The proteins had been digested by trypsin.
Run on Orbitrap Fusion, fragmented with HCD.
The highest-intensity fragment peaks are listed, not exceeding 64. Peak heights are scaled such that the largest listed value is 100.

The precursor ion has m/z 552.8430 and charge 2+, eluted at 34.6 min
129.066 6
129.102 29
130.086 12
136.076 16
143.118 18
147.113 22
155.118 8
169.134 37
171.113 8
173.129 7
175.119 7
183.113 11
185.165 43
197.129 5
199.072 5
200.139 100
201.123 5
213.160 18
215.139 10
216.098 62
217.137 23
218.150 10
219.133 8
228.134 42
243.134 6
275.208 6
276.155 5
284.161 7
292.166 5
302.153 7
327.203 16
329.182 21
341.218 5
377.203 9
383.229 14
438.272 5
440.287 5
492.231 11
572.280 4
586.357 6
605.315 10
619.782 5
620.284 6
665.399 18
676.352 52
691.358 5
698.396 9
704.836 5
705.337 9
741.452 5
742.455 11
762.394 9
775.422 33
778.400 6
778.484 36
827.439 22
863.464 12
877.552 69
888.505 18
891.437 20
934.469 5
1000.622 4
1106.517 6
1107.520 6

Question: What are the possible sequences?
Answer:
#1 NIVILNYKK - 0.99

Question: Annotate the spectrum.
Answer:
* 129.102 = y1-18
* 130.086 = y1-17
* 136.076 = immonium Y
* 147.113 = y1
* 200.139 = a2
* 228.134 = b2
* 275.208 = y2
* 327.203 = b3
* 341.218 = int. ILN
* 438.272 = y3
* 440.287 = b4
* 665.399 = y5
* 778.484 = y6
* 877.552 = y7

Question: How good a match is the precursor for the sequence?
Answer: The expected m/z is 552.8424, making the error +1.1 ppm.

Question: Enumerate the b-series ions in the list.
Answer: b2, b3 and b4.